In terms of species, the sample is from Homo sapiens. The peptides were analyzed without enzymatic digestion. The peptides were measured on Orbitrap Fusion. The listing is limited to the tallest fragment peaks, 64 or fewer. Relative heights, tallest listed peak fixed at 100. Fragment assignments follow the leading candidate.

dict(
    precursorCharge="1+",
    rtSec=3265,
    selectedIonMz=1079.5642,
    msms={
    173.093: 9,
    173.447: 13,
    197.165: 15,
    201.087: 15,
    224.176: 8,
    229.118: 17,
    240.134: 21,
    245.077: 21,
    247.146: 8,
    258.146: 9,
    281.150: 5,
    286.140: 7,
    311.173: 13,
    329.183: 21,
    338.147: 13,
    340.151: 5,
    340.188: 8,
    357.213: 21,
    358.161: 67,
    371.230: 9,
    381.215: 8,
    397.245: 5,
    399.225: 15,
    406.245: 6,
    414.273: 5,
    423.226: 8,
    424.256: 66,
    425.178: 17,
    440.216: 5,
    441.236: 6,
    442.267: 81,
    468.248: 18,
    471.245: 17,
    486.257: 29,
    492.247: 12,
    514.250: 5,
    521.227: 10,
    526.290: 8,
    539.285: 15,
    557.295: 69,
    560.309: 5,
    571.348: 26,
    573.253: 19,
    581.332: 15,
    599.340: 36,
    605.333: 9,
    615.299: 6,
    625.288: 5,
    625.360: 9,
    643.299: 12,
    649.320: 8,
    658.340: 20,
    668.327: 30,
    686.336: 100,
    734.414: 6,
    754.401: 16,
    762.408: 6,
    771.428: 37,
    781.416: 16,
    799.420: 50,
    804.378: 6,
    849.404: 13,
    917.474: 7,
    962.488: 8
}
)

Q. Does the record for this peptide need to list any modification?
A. Modifications to report: none.

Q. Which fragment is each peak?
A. 173.093 a2, 201.087 b2, 229.118 internal LD, 240.134 internal EK-H2O, 245.077 internal DE, 258.146 internal EK, 281.150 y2, 329.183 b3, 340.151 internal LDE-H2O, 357.213 internal KLD, 358.161 internal LDE, 371.230 internal EKL, 414.273 a4, 424.256 b4-H2O, 442.267 b4, 471.245 internal LDEI, 486.257 internal EKLD, 521.227 internal DEIY, 539.285 b5-H2O, 557.295 b5, 658.340 a6, 668.327 b6-H2O, 686.336 b6, 771.428 a7, 781.416 b7-H2O, 799.420 b7, 962.488 b8

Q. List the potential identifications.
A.
  AEKLDEIYV | 0.99

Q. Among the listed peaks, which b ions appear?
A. b2, b3, b4, b5, b6, b7 and b8.

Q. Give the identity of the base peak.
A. mz=686.336; ion=b6; description=the first 6 residues (AEKLDE), charge 1+

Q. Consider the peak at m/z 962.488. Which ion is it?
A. The signal at m/z 962.488 corresponds to b8, namely the first 8 residues (AEKLDEIY), charge 1+.

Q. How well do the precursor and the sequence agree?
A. The calculated value is m/z 1079.5619, and the resulting error is +2.1 ppm.